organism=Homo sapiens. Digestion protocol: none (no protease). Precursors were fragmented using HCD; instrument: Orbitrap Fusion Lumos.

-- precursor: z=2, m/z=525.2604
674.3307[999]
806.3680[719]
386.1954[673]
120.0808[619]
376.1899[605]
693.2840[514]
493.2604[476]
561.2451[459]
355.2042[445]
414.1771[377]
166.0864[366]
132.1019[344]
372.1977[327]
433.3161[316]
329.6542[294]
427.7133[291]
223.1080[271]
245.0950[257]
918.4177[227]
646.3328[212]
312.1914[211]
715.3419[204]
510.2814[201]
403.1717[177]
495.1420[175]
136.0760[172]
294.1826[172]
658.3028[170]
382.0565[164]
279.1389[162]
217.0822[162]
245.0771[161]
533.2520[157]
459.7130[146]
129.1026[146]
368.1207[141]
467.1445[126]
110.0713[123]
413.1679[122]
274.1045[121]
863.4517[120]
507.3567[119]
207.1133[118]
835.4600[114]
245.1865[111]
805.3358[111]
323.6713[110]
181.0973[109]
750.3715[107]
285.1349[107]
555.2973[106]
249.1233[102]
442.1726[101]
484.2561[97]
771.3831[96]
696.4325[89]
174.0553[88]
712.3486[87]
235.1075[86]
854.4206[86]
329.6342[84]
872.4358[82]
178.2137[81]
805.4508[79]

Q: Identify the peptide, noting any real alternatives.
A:
1. FEHFLPM(ox)L, probability 0.99

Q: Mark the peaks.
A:
* 110.0713 = immonium H
* 120.0808 = immonium F
* 132.1019 = y1
* 249.1233 = a2
* 279.1389 = y2
* 312.1914 = y3-CH4SO
* 376.1899 = y3
* 386.1954 = b6²⁺
* 414.1771 = b3
* 459.7130 = b7²⁺
* 493.2604 = prec-CH4SO²⁺
* 533.2520 = a4
* 561.2451 = b4
* 646.3328 = a5
* 674.3307 = b5
* 771.3831 = b6
* 854.4206 = b7-CH4SO
* 918.4177 = b7

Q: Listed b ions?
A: b3, b4, b5, b6 and b7.

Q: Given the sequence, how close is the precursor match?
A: A theoretical m/z of 525.2599 puts the error at +1.0 ppm.